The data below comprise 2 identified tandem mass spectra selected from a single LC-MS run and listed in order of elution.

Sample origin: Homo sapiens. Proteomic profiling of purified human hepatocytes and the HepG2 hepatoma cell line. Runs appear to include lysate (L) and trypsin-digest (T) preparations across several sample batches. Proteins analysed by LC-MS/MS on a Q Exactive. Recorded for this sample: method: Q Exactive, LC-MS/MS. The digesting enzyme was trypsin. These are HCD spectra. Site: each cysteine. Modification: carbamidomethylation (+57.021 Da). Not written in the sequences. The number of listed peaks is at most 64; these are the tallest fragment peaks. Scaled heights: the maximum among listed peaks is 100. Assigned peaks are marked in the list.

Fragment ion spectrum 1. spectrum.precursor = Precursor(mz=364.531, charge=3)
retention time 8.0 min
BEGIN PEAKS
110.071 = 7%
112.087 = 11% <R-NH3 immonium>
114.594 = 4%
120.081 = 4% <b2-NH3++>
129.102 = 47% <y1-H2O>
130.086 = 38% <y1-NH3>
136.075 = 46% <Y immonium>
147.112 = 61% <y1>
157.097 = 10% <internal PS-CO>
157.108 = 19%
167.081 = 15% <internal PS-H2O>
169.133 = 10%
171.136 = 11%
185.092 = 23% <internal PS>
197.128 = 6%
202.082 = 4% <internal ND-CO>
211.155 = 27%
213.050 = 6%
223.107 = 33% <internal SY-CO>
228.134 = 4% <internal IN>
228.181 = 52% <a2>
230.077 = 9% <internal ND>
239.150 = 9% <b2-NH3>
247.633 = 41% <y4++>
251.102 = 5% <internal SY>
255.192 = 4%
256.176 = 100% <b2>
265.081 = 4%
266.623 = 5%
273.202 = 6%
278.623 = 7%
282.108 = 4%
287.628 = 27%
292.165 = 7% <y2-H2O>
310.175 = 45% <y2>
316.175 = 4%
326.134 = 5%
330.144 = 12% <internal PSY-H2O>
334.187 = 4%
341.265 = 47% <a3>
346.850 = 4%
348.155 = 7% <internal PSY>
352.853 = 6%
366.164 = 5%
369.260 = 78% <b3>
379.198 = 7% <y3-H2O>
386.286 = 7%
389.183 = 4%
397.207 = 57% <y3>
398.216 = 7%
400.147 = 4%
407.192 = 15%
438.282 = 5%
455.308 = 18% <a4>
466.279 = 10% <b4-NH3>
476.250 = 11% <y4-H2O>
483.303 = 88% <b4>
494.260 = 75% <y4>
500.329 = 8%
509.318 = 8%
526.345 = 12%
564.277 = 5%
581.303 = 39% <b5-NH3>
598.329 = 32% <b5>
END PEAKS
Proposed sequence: RVINDPSYK [confident]
Protein: UDP-glucuronosyltransferase 2B7 (UGT2B7, P16662)
Precursor neutral mass: 1090.571 Da

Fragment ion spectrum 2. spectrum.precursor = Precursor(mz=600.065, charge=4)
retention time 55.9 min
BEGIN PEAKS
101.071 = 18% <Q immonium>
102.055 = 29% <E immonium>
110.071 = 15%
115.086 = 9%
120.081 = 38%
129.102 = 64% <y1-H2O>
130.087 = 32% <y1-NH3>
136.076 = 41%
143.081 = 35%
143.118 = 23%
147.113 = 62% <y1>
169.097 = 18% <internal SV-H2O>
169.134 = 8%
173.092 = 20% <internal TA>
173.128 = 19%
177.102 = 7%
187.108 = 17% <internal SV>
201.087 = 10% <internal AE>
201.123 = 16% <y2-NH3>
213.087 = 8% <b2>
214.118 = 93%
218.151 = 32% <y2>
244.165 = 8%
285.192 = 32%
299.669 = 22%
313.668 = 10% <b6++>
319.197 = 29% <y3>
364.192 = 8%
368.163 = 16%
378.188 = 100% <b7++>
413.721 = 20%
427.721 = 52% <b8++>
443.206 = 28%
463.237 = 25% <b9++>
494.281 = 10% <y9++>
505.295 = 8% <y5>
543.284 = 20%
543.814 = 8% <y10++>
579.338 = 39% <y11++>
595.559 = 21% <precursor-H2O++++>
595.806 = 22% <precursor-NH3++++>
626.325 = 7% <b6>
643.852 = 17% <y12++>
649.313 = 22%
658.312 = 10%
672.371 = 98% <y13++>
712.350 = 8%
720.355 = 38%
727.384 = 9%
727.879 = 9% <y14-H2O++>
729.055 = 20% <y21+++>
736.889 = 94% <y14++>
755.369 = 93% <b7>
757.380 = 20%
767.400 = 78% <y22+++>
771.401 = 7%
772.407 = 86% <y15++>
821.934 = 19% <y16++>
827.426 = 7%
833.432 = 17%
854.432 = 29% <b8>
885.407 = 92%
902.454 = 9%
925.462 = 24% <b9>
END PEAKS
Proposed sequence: PN[+0.9840]GRTVEVAEGEAVRTPQSVTAK [confident]
Protein: Protein LYRIC (MTDH, Q86UE4)
Precursor neutral mass: 2396.231 Da